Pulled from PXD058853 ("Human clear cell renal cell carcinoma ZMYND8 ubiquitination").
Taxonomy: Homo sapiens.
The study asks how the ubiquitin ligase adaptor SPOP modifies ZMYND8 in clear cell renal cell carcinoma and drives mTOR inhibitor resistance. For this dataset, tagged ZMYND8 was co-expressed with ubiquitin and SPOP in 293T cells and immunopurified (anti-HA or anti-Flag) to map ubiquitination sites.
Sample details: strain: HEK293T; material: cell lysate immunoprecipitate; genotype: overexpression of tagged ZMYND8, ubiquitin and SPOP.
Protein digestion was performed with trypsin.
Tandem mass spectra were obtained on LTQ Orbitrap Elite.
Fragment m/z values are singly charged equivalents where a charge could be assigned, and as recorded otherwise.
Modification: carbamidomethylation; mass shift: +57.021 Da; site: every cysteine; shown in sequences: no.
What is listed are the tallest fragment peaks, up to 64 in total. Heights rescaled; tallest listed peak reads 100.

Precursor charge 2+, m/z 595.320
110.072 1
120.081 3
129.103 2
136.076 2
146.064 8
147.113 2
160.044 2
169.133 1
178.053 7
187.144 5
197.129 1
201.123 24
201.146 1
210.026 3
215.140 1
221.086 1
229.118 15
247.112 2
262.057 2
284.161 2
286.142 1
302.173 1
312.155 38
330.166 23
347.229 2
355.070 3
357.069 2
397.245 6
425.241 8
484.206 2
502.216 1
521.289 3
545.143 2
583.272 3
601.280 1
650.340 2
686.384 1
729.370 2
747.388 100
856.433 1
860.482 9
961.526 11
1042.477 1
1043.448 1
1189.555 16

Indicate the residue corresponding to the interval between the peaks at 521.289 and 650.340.
The gap amounts to 129.051; the matching residue is glutamate (E) at residue mass 129.043.

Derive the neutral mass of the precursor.
1188.625 Da, where the mass equals 2 times (m/z − 1.00728).

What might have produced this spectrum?
DLTIPESSTVK
Est. probability: 99%

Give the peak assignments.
{"y1-18": 129.10, "y1": 147.11, "int(LT-28)": 187.14, "int(LT-18)": 197.13, "a2": 201.12, "int(LT)": 215.14, "b2": 229.12, "a3": 302.17, "b3-18": 312.16, "b3": 330.17, "y3": 347.23, "b4-18": 425.24, "int(PESST)": 502.22, "y5": 521.29, "int(PESSTV)": 601.28, "y6": 650.34, "y7": 747.39, "y9": 961.53}

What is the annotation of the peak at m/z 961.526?
Assignment for m/z 961.526: y9, i.e. the last 9 residues (TIPESSTVK), charge 1+.